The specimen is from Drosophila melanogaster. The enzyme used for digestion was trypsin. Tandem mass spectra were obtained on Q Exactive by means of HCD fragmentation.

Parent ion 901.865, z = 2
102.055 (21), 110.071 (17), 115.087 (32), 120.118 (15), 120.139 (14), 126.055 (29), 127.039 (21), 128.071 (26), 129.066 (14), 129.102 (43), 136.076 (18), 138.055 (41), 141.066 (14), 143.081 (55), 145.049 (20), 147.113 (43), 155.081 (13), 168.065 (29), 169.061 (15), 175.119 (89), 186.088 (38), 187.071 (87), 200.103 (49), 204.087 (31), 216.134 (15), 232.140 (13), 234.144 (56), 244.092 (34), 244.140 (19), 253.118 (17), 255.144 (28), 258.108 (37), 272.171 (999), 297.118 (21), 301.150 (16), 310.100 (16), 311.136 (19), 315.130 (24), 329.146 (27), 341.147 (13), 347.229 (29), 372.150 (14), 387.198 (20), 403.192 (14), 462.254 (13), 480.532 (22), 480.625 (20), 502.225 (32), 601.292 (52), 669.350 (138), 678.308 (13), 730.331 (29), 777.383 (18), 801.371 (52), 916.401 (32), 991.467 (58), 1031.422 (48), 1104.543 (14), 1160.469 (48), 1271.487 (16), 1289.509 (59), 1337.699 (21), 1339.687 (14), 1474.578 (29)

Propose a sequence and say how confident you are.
{"AAGEGQEEDDAEVDDPR": "almost certain, 99%"}

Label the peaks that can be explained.
ion	m/z
E immonium	102.055
a2	115.087
internal AG	129.066
b2	143.081
internal GE-18	169.061
y1	175.119
internal GQ	186.088
internal GE	187.071
b3	200.103
internal GEG	244.092
y2-17	255.144
internal QE	258.108
y2	272.171
internal EGQ-18	297.118
a4	301.150
b4-18	311.136
internal EGQ	315.130
b4	329.146
internal GEGQ	372.150
y3	387.198
y4	502.225
y5	601.292
y6	730.331
y7	801.371
y8	916.401
y9	1031.422
y10	1160.469
y11	1289.509
y13	1474.578